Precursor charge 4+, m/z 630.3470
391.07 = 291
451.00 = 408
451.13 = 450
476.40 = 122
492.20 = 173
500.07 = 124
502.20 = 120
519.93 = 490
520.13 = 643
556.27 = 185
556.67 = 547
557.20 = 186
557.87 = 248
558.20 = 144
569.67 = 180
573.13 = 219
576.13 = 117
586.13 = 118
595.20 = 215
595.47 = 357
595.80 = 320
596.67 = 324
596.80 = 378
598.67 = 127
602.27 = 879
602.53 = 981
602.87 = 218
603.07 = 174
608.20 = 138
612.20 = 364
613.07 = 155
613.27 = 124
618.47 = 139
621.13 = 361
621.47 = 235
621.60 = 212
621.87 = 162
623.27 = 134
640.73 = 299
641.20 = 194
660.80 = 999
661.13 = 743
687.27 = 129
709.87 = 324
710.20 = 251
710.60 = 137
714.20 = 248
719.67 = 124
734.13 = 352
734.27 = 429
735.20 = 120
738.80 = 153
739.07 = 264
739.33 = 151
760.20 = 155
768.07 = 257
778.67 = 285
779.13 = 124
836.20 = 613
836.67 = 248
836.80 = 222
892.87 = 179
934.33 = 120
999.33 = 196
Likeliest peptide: [TMTpro]-FVK[TMTpro]EPAFEDITLESER
Certainty: confident, 99%
Modifications: a TMTpro tag on the N-terminus and a TMTpro tag on K3 | Calculated monoisotopic mass: 2517.3612 Da | Organism: Homo sapiens | Residues whose order the peaks leave open: F1-K3, P5-E8, T11-L12, S14-R16
Ions assigned:
391.07 = 291 "y3"
451.00 = 408 "unassigned"
451.13 = 450 "unassigned"
476.40 = 122 "unassigned"
492.20 = 173 "b3^2"
500.07 = 124 "unassigned"
502.20 = 120 "unassigned"
519.93 = 490 "unassigned"
520.13 = 643 "y4"
556.27 = 185 "unassigned"
556.67 = 547 "b4^2"
557.20 = 186 "unassigned"
557.87 = 248 "unassigned"
558.20 = 144 "unassigned"
569.67 = 180 "unassigned"
573.13 = 219 "unassigned"
576.13 = 117 "unassigned"
586.13 = 118 "unassigned"
595.20 = 215 "unassigned"
595.47 = 357 "unassigned"
595.80 = 320 "unassigned"
596.67 = 324 "unassigned"
596.80 = 378 "unassigned"
598.67 = 127 "unassigned"
602.27 = 879 "unassigned"
602.53 = 981 "unassigned"
602.87 = 218 "unassigned"
603.07 = 174 "unassigned"
608.20 = 138 "unassigned"
612.20 = 364 "unassigned"
613.07 = 155 "unassigned"
613.27 = 124 "unassigned"
618.47 = 139 "unassigned"
621.13 = 361 "unassigned"
621.47 = 235 "unassigned"
621.60 = 212 "unassigned"
621.87 = 162 "unassigned"
623.27 = 134 "unassigned"
640.73 = 299 "unassigned"
641.20 = 194 "unassigned"
660.80 = 999 "unassigned"
661.13 = 743 "unassigned"
687.27 = 129 "unassigned"
709.87 = 324 "unassigned"
710.20 = 251 "unassigned"
710.60 = 137 "unassigned"
714.20 = 248 "unassigned"
719.67 = 124 "unassigned"
734.13 = 352 "unassigned"
734.27 = 429 "y6"
735.20 = 120 "y6+i"
738.80 = 153 "unassigned"
739.07 = 264 "unassigned"
739.33 = 151 "unassigned"
760.20 = 155 "unassigned"
768.07 = 257 "unassigned"
778.67 = 285 "unassigned"
779.13 = 124 "b8^2"
836.20 = 613 "b9^2"
836.67 = 248 "unassigned"
836.80 = 222 "unassigned"
892.87 = 179 "b10^2"
934.33 = 120 "unassigned"
999.33 = 196 "unassigned"

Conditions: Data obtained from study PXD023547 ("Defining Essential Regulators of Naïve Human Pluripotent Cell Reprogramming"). The analysed material came from Homo sapiens. Sample conditions: material: pluripotent stem cell chromatin; extract: anti-PCGF3+5 chromatin immunoprecipitation (RIME). The digesting enzyme was trypsin. Tandem mass spectra were obtained on Orbitrap Fusion Lumos by means of CID fragmentation. Fragment tolerance: 0.5 m/z.